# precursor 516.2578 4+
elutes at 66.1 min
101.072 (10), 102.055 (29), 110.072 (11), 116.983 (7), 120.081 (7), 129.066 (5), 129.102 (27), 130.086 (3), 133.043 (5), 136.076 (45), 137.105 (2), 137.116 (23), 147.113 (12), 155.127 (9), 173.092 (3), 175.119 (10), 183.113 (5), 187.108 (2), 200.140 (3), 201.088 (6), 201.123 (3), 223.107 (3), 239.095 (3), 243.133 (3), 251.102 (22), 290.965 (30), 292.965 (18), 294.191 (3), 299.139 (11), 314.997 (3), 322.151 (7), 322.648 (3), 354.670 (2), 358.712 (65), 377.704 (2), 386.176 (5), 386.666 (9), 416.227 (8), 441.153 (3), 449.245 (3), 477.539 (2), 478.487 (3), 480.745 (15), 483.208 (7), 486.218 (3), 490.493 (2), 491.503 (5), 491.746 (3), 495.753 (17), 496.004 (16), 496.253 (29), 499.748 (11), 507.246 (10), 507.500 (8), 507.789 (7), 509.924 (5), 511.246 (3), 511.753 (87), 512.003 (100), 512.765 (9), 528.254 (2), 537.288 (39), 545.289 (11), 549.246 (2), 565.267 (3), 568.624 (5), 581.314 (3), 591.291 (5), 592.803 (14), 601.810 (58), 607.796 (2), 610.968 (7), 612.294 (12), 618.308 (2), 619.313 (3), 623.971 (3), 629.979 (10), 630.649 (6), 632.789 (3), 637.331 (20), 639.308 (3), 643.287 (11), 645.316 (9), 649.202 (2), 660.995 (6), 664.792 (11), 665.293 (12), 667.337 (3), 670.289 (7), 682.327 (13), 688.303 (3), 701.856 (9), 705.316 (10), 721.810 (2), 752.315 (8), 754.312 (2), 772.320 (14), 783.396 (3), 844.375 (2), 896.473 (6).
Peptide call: QVREM(+15.99)EAELEDERKQR
ID confidence: firm, 99%
Modifications: oxidation on M5; Monoisotopic mass: 2060.9909 Da; Mass error: +5.4 ppm; Explained intensity: 55%; Bonds covered: 11 of 15; Organism: Homo sapiens
Peak assignments: 101.07 a1 | 102.06 imm E | 173.09 internal EA-CO | 175.12 y1 | 200.14 a2 | 201.09 internal EA | 243.13 internal EL | 294.19 y4 2+ | 322.15 b5-NH3 2+ | 358.71 y5 2+ | 386.18 b6-H2O 2+ | 386.67 b6-NH3 2+ | 416.23 y6 2+ | 480.75 y7 2+ | 486.22 b8-H2O 2+ | 496.25 b4-NH3 | 511.75 p-H2O 4+ | 512.00 p-NH3 4+ | 537.29 y8 2+ | 592.80 y9-H2O 2+ | 601.81 y9 2+ | 612.29 y14 3+ | 629.98 b15 3+ | 637.33 y10 2+ | 643.29 b5-NH3 | 645.32 y15 3+ | 664.79 b11-H2O 2+ | 665.29 b11-NH3 2+ | 701.86 y11 2+ | 772.32 b6-NH3

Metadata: The sample was taken from Homo sapiens. The proteins underwent trypsin digestion. Fragment ions were generated by HCD.